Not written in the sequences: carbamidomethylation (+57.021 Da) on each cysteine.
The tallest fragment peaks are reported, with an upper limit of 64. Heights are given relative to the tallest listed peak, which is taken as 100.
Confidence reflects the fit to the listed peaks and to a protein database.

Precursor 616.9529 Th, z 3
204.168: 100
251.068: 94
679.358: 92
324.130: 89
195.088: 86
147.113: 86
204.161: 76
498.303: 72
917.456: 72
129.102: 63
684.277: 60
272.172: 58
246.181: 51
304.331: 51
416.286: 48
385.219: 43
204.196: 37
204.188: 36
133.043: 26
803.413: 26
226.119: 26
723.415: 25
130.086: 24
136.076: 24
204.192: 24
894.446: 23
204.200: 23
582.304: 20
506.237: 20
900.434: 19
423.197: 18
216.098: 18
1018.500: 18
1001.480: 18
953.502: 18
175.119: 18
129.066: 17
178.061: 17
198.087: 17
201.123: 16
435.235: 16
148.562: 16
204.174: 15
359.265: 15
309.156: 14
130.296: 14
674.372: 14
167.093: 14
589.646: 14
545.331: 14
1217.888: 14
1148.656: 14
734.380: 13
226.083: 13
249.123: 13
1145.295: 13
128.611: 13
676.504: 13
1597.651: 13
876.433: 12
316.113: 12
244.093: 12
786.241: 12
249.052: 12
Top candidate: GHEVTCFTNEEEGLVK
Certainty: near certain
Modifications: only the fixed ones
Chemical formula: C78H121N21O29S
Theoretical neutral mass: 1847.8360 Da
Intensity explained: 40%
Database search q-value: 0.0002
Measured neutral mass: 1847.837 Da
Residues whose order the peaks leave open: G1-H2, T5-C6
Peak assignments:
- 129.102: y1-H2O
- 130.086: y1-NH3
- 133.043: Imm-C(cam)
- 147.113: y1
- 167.093: a2
- 195.088: b2
- 246.181: y2
- 316.113: internal EEG
- 324.130: b3
- 359.265: y3
- 416.286: y4
- 423.197: b4
- 506.237: b5-H2O
- 545.331: y5
- 674.372: y6
- 684.277: b6
- 803.413: y7
- 900.434: y8-NH3
- 917.456: y8
- 1001.480: y9-NH3
- 1018.500: y9

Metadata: The peptides come from proteins digested with trypsin. Data acquired on Q Exactive.